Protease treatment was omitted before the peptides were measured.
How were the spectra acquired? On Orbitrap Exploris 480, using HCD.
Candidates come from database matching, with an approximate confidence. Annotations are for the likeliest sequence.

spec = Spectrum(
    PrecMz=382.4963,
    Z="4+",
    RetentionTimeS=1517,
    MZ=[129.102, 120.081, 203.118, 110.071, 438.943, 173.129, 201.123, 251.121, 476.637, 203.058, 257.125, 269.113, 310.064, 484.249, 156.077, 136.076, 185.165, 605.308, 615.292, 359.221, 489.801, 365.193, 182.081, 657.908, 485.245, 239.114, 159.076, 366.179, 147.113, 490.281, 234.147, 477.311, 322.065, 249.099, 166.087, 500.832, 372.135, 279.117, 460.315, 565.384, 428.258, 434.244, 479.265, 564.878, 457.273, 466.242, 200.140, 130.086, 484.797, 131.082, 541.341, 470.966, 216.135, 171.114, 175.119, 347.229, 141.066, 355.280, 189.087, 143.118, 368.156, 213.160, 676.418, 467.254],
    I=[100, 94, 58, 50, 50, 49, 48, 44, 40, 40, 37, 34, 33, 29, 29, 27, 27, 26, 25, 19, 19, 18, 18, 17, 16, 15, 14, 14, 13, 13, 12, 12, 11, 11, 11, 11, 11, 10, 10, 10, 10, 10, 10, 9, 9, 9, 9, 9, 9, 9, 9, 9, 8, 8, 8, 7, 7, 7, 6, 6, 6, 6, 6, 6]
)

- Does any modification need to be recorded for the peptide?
  The answer is no.

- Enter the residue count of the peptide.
  The peptide is 14 residues long.

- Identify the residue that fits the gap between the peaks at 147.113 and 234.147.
  Taking the difference yields 87.034, in agreement with serine (S), residue mass 87.032.

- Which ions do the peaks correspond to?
  - y1, 147.113
- y2, 234.147
- y3, 347.229
- y4, 460.315
- y9++, 500.832
- y10++, 564.878
- y12++, 657.908
- y12+++, 438.943
- y13+++, 476.637
- b2, 213.160
- y1-H2O, 129.102
- y1-NH3, 130.086
- y2-H2O, 216.135
- a2, 185.165
- y10++ iso1, 565.384

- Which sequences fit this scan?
  VLGEKGKNIKIISK (0.99)

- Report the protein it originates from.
  Pyruvate kinase PKM (PKM, P14618, Homo sapiens), residues 257 to 270.

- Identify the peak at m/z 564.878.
  Ion: y10++. m/z: 564.878. Corresponds to the last 10 residues (KGKNIKIISK), charge 2+.

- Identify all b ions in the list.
  b2.